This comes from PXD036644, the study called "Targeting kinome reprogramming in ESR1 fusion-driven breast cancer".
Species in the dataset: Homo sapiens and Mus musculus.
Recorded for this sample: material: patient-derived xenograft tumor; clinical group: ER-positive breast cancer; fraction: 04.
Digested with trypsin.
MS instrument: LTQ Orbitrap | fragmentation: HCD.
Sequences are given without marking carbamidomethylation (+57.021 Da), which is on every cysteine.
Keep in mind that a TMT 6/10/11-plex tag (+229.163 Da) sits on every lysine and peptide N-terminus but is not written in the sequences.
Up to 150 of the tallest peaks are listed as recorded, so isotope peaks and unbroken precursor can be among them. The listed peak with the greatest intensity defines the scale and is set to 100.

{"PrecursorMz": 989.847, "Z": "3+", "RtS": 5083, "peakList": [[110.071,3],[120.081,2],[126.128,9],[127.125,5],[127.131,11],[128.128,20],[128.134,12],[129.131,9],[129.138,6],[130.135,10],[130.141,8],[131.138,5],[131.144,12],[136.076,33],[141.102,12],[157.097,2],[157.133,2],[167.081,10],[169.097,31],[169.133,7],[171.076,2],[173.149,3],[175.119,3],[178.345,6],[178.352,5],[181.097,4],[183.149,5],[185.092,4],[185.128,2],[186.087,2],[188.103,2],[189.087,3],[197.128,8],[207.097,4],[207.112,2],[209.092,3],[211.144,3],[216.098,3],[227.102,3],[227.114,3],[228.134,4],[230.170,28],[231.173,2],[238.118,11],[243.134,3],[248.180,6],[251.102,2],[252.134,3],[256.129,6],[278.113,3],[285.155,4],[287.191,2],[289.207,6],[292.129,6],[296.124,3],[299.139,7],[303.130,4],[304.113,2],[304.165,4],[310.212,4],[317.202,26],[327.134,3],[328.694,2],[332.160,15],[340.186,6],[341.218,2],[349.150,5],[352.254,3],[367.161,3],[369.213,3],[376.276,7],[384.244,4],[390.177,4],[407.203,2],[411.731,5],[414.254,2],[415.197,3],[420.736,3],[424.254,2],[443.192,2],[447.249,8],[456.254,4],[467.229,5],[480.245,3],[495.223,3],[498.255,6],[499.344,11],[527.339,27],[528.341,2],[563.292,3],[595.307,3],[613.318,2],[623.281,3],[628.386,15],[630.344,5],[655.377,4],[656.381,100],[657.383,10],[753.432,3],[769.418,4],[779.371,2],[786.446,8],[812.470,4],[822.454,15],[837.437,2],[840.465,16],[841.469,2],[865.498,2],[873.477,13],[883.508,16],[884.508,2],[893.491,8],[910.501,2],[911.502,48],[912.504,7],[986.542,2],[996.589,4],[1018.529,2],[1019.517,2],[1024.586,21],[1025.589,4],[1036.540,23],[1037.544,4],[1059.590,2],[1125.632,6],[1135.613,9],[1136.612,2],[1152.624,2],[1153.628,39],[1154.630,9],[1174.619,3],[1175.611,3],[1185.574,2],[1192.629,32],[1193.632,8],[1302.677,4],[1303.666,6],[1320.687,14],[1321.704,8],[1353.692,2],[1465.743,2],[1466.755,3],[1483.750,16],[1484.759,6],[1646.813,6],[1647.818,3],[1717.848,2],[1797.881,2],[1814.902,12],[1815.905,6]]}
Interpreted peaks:
y2 207.10
y6 630.34
y7 786.45
y8 873.48
y9 1036.54
y10 1135.61
y11 1192.63
y12 1320.69
y13 1483.75
y14 1646.81
y15 1717.85
y16 1814.90
b1 317.20
b2 414.25
b3 527.34
b4 656.38
b5 753.43
b6 840.47
b7 911.50
b8 1024.59
b9 1153.63
y2-H2O 189.09
y3-H2O 303.13
y3-NH3 304.11
y6-NH3 613.32
y7-NH3 769.42
y9-H2O 1018.53
y9-NH3 1019.52
y11-H2O 1174.62
y12-H2O 1302.68
y12-NH3 1303.67
y13-H2O 1465.74
y16-NH3 1797.88
b6-H2O 822.45
b7-H2O 893.49
a1 289.21
a3 499.34
a4 628.39
a6 812.47
a7 883.51
a8 996.59
a9 1125.63
internal PA-CO 141.10
internal GV 157.10
internal AL-CO 157.13
internal PS-H2O 167.08
internal PA 169.10
internal PV-CO 169.13
internal PI-CO 183.15
internal PS 185.09
internal AL 185.13
internal QG 186.09
internal NT-CO 188.10
internal PV 197.13
internal EP-H2O 209.09
internal PI 211.14
internal NT 216.10
internal EP 227.10
internal LN 228.13
internal PSA-H2O 238.12
internal IE 243.13
internal YS 251.10
internal PSA 256.13
internal QGV 285.16
internal YQ 292.13
internal YY-CO 299.14
internal PVL 310.21
internal YY 327.13
internal PAY 332.16
internal PIE 340.19
internal YQG 349.15
internal PSAL 369.21
internal YSR 407.20
internal PVLN 424.25
internal PAYY 495.22
internal PSALE 498.26
internal PIEPSA 595.31
internal PAYYQ 623.28
Imm-Y 136.08
intact tag 230.17
reporter ion 126.13
reporter ion 127.13
reporter ion 127.13
reporter ion 128.13
reporter ion 128.13
reporter ion 129.13
reporter ion 129.14
reporter ion 130.14
reporter ion 130.14
reporter ion 131.14
reporter ion 131.14
intact tag+i 231.17
b3+i 528.34
b4+i 657.38
b6+i 841.47
a7+i 884.51
b7+i 912.50
b8+i 1025.59
y9+i 1037.54
y10+i 1136.61
b9+i 1154.63
y11+i 1193.63
y13-H2O+i 1466.76
y13+i 1484.76
y14+i 1647.82
y16+i 1815.91
Candidate: SPIEPSALEPAYYQGVYSRPVLNTS
Estimated probability: 99%
Modified residues: only the fixed ones | Molecular formula: C132[13C]4H208N31[15N]O42 | Calculated monoisotopic mass: 2966.5228 Da | Share of listed intensity explained: 87% | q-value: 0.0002